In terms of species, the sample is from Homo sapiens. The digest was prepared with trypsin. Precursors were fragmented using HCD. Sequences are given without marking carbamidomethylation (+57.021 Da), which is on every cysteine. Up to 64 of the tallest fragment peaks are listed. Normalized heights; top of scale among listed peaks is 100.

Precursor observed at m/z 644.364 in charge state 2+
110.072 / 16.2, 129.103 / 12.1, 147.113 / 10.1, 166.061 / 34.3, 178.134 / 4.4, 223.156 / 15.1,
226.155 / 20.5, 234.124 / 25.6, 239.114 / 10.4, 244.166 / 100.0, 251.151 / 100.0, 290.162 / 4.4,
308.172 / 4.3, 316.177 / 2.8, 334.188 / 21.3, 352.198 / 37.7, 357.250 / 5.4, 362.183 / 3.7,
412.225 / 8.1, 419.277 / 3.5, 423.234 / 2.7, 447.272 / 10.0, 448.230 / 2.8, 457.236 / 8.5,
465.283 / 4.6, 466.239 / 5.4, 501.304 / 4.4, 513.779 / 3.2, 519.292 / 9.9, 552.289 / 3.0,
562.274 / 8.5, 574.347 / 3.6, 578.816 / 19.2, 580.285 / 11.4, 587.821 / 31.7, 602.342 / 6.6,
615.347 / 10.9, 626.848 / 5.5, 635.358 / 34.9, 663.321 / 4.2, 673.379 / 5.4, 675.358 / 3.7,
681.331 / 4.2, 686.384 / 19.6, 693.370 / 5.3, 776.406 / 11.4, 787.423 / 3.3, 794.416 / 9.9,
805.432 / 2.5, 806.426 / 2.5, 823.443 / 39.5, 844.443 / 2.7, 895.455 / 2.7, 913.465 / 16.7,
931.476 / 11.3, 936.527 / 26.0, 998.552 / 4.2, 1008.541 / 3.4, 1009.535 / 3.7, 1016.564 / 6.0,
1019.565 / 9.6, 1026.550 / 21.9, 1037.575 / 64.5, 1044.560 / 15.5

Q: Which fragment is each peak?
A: 147.113 y1, 244.166 y2, 357.250 y3, 501.304 y5, 615.347 y6, 686.384 y7, 823.443 y8, 412.225 y8++, 936.527 y9, 1037.575 y10, 519.292 y10++, 587.821 y11++, 251.151 b2, 352.198 b3, 465.283 b4, 602.342 b5, 673.379 b6, 787.423 b7, 844.443 b8, 931.476 b9, 466.239 b9++, 1044.560 b10, 129.103 y1-H2O, 226.155 y2-H2O, 805.432 y8-H2O, 1019.565 y10-H2O, 578.816 y11-H2O++, 334.188 b3-H2O, 447.272 b4-H2O, 913.465 b9-H2O, 457.236 b9-H2O++, 1026.550 b10-H2O, 513.779 b10-H2O++, 223.156 a2, 574.347 a5, 1016.564 a10, 635.358 p-H2O++, 239.114 HT internal, 423.234 TIHA internal, 110.072 imm(H)

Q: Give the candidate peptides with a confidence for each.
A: IHTIHANGSLPK [99%]

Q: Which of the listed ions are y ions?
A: y1, y2, y3, y5, y6, y7, y8, y9, y10 and y11.

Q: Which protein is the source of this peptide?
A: Ethanolamine kinase 2 (ETNK2, Q9NVF9), residues 182 to 193.

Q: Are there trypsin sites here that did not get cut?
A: No missed sites.